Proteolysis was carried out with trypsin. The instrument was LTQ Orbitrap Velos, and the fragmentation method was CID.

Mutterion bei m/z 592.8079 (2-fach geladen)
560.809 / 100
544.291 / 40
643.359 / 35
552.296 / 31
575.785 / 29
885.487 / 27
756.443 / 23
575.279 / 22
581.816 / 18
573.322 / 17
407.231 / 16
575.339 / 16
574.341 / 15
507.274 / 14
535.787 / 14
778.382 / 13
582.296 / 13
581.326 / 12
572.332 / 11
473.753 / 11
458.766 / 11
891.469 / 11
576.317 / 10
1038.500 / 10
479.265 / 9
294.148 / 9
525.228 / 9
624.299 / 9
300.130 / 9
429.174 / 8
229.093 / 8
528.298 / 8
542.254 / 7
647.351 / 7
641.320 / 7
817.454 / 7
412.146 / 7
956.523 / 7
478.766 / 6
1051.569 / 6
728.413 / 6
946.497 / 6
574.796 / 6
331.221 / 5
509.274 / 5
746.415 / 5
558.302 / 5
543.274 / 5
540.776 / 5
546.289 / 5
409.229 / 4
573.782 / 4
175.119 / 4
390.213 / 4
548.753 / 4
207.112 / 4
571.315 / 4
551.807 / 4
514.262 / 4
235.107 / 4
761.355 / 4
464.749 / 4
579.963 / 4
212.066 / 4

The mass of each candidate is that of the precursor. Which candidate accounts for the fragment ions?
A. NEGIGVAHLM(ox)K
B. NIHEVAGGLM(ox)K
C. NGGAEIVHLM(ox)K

Option C: NGGAEIVHLM(ox)K. Series b and y, matched ions: 8 for A, 6 for B and 18 for C.

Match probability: 0.99
Fragment ions: 294.148 -> y2, 407.231 -> y3, 544.291 -> y4, 643.359 -> y5, 756.443 -> y6, 885.487 -> y7, 956.523 -> y8, 478.766 -> y8^2+, 507.274 -> y9^2+, 535.787 -> y10^2+, 229.093 -> b3, 300.130 -> b4, 429.174 -> b5, 542.254 -> b6, 641.320 -> b7, 778.382 -> b8, 891.469 -> b9, 1038.500 -> b10, 212.066 -> b3-NH3, 412.146 -> b5-NH3, 525.228 -> b6-NH3, 624.299 -> b7-NH3, 761.355 -> b8-NH3, 514.262 -> a6, 560.809 -> parent-CH4SO^2+